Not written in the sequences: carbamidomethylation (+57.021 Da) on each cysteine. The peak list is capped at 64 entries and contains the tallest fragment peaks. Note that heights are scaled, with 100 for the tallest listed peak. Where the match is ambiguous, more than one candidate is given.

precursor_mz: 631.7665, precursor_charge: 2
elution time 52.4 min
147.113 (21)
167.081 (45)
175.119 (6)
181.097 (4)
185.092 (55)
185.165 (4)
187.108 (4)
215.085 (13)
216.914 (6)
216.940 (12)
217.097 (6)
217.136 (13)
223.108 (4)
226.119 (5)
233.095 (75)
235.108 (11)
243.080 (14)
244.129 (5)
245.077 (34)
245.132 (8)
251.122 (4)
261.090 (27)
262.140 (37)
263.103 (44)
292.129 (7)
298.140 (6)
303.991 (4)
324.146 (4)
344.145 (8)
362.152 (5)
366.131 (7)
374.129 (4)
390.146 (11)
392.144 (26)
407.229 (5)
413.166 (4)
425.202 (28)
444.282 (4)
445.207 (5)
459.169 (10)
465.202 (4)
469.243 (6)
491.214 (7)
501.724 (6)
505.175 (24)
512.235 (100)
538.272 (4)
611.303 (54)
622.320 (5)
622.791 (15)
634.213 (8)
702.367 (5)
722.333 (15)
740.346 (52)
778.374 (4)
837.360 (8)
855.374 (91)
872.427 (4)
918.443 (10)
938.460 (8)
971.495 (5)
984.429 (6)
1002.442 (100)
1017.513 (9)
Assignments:
  147.113 y1
  262.140 y2
  425.202 y3
  512.235 y4
  611.303 y5
  740.346 y6
  855.374 y7
  1002.442 y8
  501.724 y8^2
  261.090 b2
  244.129 y2-18
  722.333 y6-18
  837.360 y7-18
  984.429 y8-18
  243.080 b2-18
  390.146 b3-18
  505.175 b4-18
  634.213 b5-18
  233.095 a2
  187.108 internal VS
  235.108 internal FD-28
  245.077 internal DE
  263.103 internal FD
  344.145 internal DEV
  366.131 internal SYD
  392.144 internal FDE
  491.214 internal FDEV
Likeliest peptide: EMFDEVSYDK (0.99)
Mods: none; Chemical formula: C55H79N11O21S; Calculated mass: 1261.5173 Da; Intensity explained: 72%; Bond coverage: 8 of 9; Protein's organism: Bos taurus; Neutral mass: 1261.518 Da; Order not shown by the fragments: E1-M2

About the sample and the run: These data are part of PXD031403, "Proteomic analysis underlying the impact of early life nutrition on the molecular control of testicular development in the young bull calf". The sample was taken from Bos taurus. The sample: material: testes parenchyma. The peptides come from proteins digested with trypsin. Spectra from Q Exactive, fragmentation method HCD.